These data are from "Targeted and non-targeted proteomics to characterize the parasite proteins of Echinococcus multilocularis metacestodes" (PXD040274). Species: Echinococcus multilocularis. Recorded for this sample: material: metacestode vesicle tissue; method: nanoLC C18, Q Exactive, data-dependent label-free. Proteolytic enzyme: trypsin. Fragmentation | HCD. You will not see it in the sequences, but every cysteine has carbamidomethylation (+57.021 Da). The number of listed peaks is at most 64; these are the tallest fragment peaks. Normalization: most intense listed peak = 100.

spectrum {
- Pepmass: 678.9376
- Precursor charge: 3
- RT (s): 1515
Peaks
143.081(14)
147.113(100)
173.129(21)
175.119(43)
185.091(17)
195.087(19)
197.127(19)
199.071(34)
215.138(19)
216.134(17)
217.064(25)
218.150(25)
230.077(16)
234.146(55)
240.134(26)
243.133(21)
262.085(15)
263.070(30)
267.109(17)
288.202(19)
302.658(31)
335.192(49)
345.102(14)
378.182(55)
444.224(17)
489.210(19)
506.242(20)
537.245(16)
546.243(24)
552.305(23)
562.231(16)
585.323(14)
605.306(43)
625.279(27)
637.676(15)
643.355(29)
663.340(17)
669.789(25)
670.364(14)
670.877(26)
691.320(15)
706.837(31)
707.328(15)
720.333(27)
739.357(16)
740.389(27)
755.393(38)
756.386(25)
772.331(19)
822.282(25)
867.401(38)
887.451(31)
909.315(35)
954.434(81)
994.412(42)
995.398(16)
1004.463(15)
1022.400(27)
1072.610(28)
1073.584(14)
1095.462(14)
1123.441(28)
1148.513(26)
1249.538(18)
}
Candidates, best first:
* M(+15.99)DNDMYTGHSFDVQCAK: secure, 98%
Matched intensity: 38%; Cleavages seen: 13 of 16; Precursor neutral mass: 2033.791 Da; Order not fixed by the main ion series: M1-D2, N3-D4, M5-Y6
Annotated peaks:
147.113	y1 +K
218.150	y2 +A
378.182	y3 +C
506.242	y4 +Q
605.306	y5 +V
720.333	y6 +D
867.401	y7 +F
954.434	y8 +S
546.243	y9(2+) +H
1148.513	y10 +G
1249.538	y11 +T
625.279	y11(2+)
772.331	y13(2+) +MY
263.070	b2 +M(+15.99)D
909.315	b15(2+)
489.210	y4-NH3
537.245	y9-H2O(2+)
199.071	b2-CH4SO
345.102	int. DND